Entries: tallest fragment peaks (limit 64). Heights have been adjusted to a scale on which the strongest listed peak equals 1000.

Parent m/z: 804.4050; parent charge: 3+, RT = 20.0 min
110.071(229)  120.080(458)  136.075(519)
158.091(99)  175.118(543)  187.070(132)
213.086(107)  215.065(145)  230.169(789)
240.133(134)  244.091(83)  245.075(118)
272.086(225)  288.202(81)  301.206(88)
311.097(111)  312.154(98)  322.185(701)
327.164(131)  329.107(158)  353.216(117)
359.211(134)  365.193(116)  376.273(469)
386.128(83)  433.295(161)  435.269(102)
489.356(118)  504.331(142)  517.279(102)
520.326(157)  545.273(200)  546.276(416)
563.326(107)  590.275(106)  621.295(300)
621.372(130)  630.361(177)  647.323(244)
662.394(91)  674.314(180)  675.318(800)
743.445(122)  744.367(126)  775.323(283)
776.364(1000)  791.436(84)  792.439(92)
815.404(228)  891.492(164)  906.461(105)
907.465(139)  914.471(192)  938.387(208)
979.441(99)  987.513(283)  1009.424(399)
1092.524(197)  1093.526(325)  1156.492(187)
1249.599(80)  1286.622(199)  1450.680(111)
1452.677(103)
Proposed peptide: (tmt)-EQQEAVFNC(cam)EVNTEGAK(tmt)
Match confidence: about even, 55%
Measured neutral mass: 2410.193 Da
Fragment annotation: 230.169 is intact tag; 376.273 is y1; 120.080 is imm(F); 815.404 is b5; 914.471 is b6; 504.331 is y3; 359.211 is b1; 744.367 is b4

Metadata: The digesting enzyme was trypsin. Precursors were fragmented using HCD.